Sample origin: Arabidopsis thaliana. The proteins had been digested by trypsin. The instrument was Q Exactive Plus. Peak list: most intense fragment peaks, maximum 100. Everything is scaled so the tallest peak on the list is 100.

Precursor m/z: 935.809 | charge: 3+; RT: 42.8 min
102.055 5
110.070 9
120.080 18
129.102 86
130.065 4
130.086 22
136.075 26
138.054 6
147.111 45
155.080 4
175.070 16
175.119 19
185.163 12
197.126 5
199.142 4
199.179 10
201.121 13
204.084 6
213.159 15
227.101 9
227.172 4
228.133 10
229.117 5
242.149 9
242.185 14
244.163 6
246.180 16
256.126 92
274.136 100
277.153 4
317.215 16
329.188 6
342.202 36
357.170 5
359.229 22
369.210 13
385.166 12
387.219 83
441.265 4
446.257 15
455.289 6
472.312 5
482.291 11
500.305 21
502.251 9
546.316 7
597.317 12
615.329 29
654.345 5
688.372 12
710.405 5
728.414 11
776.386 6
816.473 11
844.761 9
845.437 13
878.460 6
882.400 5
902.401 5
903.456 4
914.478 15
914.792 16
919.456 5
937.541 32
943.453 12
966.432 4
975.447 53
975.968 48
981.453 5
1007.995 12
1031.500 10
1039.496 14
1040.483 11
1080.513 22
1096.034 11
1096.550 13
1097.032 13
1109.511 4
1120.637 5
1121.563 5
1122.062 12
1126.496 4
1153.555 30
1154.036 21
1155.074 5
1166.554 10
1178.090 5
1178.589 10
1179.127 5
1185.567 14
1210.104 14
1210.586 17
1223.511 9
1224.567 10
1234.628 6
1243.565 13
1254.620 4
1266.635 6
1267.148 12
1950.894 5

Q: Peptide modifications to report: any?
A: Yes: oxidation on M16.

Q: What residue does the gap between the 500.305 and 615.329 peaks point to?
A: The interval measures 115.024 and matches aspartate (D), residue mass 115.027.

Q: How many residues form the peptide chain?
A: Number of residues: 24.

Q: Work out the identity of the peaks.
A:
102.055: imm E
129.102: y1-H2O
130.086: y1-NH3
147.111: y1
175.070: b2
185.163: int VL-CO
199.179: int LI-CO
201.121: int ID-CO
213.159: int VL
227.172: int LI
229.117: int ID
242.185: int IK
246.180: y2
256.126: b3-H2O
274.136: b3
317.215: y3
342.202: int LID
369.210: b4-H2O
387.219: b4
441.265: int VLID
446.257: y4
472.312: a5
482.291: b5-H2O
500.305: b5
546.316: y9^2
597.317: b6-H2O
615.329: b6
654.345: y11^2
688.372: y6
710.405: b7-H2O
728.414: b7
776.386: y13^2
816.473: y7
844.761: y21^3
914.478: p-CH4SO^3
943.453: y16-CH4SO^2
966.432: y16-H2O^2
975.447: y16^2
1039.496: y17^2
1096.034: y18^2
1121.563: y19-CH4SO^2
1122.062: y19-CH4SO^2 M+1
1153.555: y19^2
1178.090: y20-CH4SO^2
1178.589: y20-CH4SO^2 M+1
1210.104: y20^2
1266.635: y21^2

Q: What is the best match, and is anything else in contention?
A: SSVLIDIKPWDDETDM[Oxidation]KKLEEAVK (near certain, 99%)